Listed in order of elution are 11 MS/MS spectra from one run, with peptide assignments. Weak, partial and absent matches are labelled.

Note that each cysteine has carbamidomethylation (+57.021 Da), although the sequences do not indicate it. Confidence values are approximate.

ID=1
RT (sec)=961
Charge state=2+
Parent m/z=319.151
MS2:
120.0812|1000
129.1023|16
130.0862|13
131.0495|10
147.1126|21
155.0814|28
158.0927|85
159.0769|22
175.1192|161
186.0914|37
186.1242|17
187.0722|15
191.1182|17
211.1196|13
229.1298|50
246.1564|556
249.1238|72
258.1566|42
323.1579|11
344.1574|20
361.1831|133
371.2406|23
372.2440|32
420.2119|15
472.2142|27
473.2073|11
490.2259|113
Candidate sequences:
  FGGGDGK (unlikely)
Measured neutral mass: 636.287 Da
Fragment assignments: 120.0812 is immonium F, 129.1023 is y1-H2O+, 130.0862 is y1-NH3+, 147.1126 is y1+, 186.1242 is y2-H2O+, 472.2142 is y6-H2O+, 473.2073 is y6-NH3+, 490.2259 is y6+

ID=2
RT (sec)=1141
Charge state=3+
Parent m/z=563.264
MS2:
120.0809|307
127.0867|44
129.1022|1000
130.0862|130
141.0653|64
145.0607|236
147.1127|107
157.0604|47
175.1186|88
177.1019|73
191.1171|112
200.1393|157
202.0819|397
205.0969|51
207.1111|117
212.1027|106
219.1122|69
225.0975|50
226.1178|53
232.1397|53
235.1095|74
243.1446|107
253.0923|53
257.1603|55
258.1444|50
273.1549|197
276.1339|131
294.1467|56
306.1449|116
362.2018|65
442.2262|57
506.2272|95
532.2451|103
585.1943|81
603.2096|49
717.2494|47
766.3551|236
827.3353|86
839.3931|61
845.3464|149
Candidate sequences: not identified
Measured neutral mass: 1686.770 Da

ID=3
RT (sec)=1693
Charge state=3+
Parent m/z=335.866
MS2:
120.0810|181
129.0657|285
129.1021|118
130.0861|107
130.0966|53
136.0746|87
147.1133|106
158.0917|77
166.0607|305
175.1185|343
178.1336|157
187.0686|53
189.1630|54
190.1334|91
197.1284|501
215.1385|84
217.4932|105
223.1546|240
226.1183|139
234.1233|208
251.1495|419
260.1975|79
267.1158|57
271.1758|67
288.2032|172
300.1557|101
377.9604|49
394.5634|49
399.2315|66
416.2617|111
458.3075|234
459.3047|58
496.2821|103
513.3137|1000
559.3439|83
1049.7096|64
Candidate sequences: no confident match
Measured neutral mass: 1004.576 Da

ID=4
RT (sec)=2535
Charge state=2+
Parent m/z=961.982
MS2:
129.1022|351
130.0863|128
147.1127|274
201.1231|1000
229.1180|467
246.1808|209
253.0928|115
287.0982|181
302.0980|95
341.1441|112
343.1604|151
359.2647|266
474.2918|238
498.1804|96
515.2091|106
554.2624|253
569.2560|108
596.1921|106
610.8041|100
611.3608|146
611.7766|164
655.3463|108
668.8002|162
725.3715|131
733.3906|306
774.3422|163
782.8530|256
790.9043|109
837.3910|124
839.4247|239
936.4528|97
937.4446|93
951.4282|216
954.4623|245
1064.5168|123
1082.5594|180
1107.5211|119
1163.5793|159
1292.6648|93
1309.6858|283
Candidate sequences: no confident match
Measured neutral mass: 1921.949 Da

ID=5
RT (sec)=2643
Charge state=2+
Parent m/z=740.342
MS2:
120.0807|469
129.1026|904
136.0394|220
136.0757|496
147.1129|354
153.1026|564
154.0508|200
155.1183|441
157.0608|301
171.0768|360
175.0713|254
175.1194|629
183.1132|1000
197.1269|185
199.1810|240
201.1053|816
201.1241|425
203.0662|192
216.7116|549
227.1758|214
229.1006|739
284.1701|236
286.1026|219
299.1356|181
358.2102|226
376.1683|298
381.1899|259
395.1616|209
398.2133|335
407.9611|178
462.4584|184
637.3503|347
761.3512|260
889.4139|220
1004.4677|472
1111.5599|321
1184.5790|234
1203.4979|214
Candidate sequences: unidentified
Measured neutral mass: 1478.669 Da

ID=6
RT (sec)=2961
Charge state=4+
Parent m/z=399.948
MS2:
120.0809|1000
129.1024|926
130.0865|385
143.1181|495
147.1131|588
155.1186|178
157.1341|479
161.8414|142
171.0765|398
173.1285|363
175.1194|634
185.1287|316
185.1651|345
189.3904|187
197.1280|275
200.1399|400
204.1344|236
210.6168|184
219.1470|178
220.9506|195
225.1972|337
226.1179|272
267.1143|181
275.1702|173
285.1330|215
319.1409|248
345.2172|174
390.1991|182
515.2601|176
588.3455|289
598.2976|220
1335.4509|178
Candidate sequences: unassigned
Measured neutral mass: 1595.763 Da

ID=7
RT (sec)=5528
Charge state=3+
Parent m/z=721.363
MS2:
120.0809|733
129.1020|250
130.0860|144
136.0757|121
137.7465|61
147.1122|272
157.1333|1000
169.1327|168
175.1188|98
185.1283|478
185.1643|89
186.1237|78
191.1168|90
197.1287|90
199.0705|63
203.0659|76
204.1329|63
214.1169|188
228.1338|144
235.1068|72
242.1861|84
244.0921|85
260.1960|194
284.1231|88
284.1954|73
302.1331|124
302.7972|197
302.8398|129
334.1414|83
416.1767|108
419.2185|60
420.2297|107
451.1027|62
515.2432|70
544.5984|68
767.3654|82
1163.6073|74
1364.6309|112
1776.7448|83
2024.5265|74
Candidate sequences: none found
Measured neutral mass: 2161.067 Da

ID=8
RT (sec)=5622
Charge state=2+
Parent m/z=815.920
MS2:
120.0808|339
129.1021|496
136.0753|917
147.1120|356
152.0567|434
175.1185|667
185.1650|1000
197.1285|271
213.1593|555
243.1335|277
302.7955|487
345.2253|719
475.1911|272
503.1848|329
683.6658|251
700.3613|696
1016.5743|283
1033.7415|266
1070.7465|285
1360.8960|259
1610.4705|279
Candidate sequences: unidentified
Measured neutral mass: 1629.825 Da

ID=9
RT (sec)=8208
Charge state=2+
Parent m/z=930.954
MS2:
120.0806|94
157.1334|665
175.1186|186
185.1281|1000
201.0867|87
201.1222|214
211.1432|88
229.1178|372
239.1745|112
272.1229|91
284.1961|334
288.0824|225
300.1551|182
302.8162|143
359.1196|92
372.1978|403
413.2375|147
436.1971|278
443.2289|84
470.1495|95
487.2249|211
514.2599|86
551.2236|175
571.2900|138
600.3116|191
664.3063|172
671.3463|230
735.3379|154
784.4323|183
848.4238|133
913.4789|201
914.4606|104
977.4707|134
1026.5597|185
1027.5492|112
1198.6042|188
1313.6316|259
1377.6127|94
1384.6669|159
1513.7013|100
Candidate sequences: unassigned
Measured neutral mass: 1859.893 Da

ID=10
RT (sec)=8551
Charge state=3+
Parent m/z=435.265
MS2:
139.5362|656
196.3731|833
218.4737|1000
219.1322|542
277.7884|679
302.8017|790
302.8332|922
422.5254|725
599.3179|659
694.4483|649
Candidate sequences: none found
Measured neutral mass: 1302.773 Da

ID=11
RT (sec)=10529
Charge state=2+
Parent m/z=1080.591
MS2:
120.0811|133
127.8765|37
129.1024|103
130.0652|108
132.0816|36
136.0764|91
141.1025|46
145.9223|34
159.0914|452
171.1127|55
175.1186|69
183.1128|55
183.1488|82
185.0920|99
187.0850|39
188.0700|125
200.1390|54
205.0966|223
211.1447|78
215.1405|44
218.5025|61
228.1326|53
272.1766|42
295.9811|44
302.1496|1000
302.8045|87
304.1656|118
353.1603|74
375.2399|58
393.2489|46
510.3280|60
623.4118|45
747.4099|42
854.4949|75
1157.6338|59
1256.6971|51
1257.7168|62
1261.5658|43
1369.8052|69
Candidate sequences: unidentified
Measured neutral mass: 2159.167 Da

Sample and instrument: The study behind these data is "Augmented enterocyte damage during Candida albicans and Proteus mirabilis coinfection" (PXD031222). Species listed for the study: Candida albicans and Proteus mirabilis HI4320. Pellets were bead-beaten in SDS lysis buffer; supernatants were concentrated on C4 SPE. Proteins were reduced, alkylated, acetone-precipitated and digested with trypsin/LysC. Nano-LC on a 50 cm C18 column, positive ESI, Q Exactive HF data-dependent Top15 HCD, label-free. The sample: strain: HI4320; medium: KBM cell culture medium; treatment: none (unconditioned medium); time: 5 h. Digested with trypsin. Tandem mass spectra were obtained on Q Exactive HF.